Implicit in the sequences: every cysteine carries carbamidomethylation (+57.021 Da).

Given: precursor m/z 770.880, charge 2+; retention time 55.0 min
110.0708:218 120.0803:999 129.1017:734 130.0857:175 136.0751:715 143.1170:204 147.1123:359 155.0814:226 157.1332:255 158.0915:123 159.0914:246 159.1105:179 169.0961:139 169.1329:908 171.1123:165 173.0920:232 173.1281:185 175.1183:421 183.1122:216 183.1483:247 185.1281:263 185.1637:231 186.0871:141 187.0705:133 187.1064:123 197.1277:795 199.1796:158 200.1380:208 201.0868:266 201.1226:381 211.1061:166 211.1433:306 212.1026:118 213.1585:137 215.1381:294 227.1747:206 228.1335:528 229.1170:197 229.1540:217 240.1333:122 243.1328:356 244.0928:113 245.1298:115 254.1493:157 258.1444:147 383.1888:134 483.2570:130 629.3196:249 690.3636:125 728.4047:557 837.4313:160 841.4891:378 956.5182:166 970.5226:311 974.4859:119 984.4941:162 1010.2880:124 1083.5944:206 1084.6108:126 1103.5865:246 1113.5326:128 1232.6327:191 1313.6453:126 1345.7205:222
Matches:
- LNAEEFFTELAEK [highly likely, 95%]
Monoisotopic mass: 1539.7457 Da
Bonds covered: 6 of 12
Measured neutral mass: 1539.745 Da
Termini: one end was not made by the enzyme
Order taken from the database: L1-N2, A3-E4, T8-E12
Assignments:
y1 +K	147.1123
y6	690.3636
y7 +F	837.4313
y8 +F	984.4941
y9 +E	1113.5326
b2 +LN	228.1335
y1-18	129.1017
y1-17	130.0857
y2-18	258.1444
b2-17	211.1061
a2	200.1380
Imm-F	120.0803

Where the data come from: The sample: organism: human gut metagenome; material: feces (ex vivo cultured gut microbiota). Digestion protease: trypsin. Measured on Orbitrap Exploris 480 (HCD).